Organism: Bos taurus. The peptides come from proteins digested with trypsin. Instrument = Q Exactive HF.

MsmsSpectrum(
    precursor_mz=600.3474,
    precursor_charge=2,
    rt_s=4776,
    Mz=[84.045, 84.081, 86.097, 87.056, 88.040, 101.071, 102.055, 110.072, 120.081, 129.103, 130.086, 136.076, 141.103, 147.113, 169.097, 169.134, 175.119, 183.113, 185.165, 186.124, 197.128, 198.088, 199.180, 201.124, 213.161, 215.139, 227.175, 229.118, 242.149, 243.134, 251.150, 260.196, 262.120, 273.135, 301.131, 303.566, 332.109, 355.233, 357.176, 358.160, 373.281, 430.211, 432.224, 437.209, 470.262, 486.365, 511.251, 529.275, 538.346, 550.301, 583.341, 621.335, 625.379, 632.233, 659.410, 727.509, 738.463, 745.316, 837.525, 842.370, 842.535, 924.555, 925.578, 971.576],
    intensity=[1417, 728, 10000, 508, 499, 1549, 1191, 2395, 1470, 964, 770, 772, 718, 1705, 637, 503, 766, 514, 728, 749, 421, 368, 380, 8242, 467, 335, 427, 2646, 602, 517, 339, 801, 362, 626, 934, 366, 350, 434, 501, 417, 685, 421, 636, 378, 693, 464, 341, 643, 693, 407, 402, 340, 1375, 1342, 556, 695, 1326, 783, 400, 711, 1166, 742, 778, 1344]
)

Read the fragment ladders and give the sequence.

Converting the precursor at m/z 600.3474 (2+) to neutral mass gives 1198.680 Da.

For the y series, read from the C-terminus and start from water plus a proton (19.018):
y1 147.113: +128.095 = K
y2 260.196: +113.083 = L/I
y3 373.281: +113.085 = L/I
y4 486.365: +113.084 = L/I
y6 727.509: +241.144 = a gap that could be L/I + Q
y7 842.535: +115.026 = D
y8 971.576: +129.041 = E
The gap from the last y ion to the whole peptide (MH+) is 228.11, which corresponds to a gap that could be D + L/I, or E + V, or M + P

b ladder from the N-terminus, baseline proton = 1.007:
b2 229.118: +228.111 = a gap that could be D + L/I, or E + V, or M + P
b3 358.160: +129.042 = E

Combined: (228.111 Da)ED(241.144 Da)LLLK. These steps give only the mass of each gap. L stands for leucine or isoleucine, which have the same mass.

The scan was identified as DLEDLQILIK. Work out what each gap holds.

DL accounts for the 228.111 gap (calc. 228.111).
LQ accounts for the 241.144 gap (calc. 241.143).
Calculated mass 1198.681 Da; observed 1198.680 Da.

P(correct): 99%
Matched peaks: 147.113 y1 +K, 260.196 y2 +I, 373.281 y3 +L, 486.365 y4 +I, 727.509 y6 +LQ, 842.535 y7 +D, 971.576 y8 +E, 229.118 b2 +DL, 358.160 b3 +E, 129.103 y1-H2O, 130.086 y1-NH3, 88.040 a1, 201.124 a2, 199.180 int(IL-CO), 215.139 int(LE-CO), 227.175 int(IL), 242.149 int(LQ), 243.134 int(LE), 355.233 int(LQI), 357.176 int(DLQ), 470.262 int(DLQI), 84.045 E-H2O immonium, 84.081 K-NH3 immonium, 86.097 L/I immonium, 101.071 Q immonium, 102.055 E immonium